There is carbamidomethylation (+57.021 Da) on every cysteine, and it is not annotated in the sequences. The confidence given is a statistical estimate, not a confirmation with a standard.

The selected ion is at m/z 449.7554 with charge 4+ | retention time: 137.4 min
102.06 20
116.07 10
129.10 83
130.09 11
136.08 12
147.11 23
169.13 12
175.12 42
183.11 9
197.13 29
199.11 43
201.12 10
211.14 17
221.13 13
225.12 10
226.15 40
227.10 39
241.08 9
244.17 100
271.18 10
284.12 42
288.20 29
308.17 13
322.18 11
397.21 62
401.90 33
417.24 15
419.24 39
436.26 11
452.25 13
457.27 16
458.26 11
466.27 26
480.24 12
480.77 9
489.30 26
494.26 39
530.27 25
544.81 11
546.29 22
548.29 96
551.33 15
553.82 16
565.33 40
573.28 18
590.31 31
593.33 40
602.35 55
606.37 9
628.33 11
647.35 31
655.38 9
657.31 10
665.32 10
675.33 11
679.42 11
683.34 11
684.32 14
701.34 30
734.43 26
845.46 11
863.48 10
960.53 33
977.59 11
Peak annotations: y1 +K at 147.11, y2 +P at 244.17, y5 +GHL at 551.33, y6 +K at 679.42, y10 at 977.59, y10^2 at 489.30, y11^2 +E at 553.82, y12^2 +P at 602.35, y12^3 at 401.90, b2 +LP at 211.14, b4 +EG at 397.21, b5 +P at 494.26, b6 +V at 593.33, y1-H2O at 129.10, y1-NH3 at 130.09, y2-H2O at 226.15, y11-H2O^2 at 544.81, a5 at 466.27, a6 at 565.33, internal PEG at 284.12, internal GHL at 308.17, internal LKGH at 436.26, internal PEGPV at 480.24, immonium E at 102.06
Hits: {"LPEGPVPEGAGLKGHLPK": 0.99}
Mass error: -3.7 ppm | Intensity explained: 48% | Source protein: Protein AHNAK2 (AHNAK2, Q8IVF2) | Protein's organism: Homo sapiens | Observed mass: 1794.992 Da

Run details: Biological source: Homo sapiens. Sample details: material: cell line; strain: PEO1. The digesting enzyme was trypsin. Ions fragmented via HCD.